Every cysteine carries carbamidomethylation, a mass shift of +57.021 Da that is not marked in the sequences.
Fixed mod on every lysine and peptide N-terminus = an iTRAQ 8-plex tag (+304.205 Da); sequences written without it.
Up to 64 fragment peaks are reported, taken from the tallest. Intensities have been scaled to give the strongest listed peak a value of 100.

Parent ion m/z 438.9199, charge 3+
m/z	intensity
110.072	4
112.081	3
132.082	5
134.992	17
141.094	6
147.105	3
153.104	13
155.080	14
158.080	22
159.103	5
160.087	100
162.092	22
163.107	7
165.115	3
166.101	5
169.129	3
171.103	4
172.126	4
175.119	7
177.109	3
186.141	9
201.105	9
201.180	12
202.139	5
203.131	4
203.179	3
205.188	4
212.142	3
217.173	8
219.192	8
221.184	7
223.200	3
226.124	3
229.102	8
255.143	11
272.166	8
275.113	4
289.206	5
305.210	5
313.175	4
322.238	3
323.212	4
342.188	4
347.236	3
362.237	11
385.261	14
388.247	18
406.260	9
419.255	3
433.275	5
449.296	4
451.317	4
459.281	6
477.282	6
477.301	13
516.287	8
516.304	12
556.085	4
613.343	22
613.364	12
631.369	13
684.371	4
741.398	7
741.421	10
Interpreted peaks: y1 +R = 175.12, y3 +LP = 385.26, y4 +M = 516.30, y5 +P = 613.34, y7 +GA = 741.40, b1 +T = 406.26, b2 +A = 477.30, b4 +PG = 631.37, y2-NH3 = 255.14, b2-H2O = 459.28, b4-H2O = 613.36, a2 = 449.30, tag ion = 305.21
Candidates:
#1 TAPGAPMLPR (99%)
Formula: C51[13C]7H99N16[15N]O15S | Calculated monoisotopic mass: 1313.7432 Da | Precursor error: -4.1 ppm | Share of listed intensity explained: 24% | Bonds covered: 8 of 9 | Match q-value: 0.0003 | Source protein: Spliceosome associated factor 3, U4/U6 recycling protein (Sart3, Q9JLI8) | Protein positions: 891-900 | Species: Mus musculus

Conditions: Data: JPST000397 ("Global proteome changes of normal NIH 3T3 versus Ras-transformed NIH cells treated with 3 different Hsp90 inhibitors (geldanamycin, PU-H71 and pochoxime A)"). Sample organism: Mus musculus. Sample conditions: material: cultured fibroblast cells; time: 24 h treatment; medium: DMEM with 10% fetal bovine serum; mixed in run: normal NIH-3T3 and Ras-transformed NIH-3T3 cells treated with vehicle (DMSO), geldanamycin, PU-H71 or pochoxime A. The protein sample was treated with trypsin for digestion. Spectrometer: TripleTOF 5600.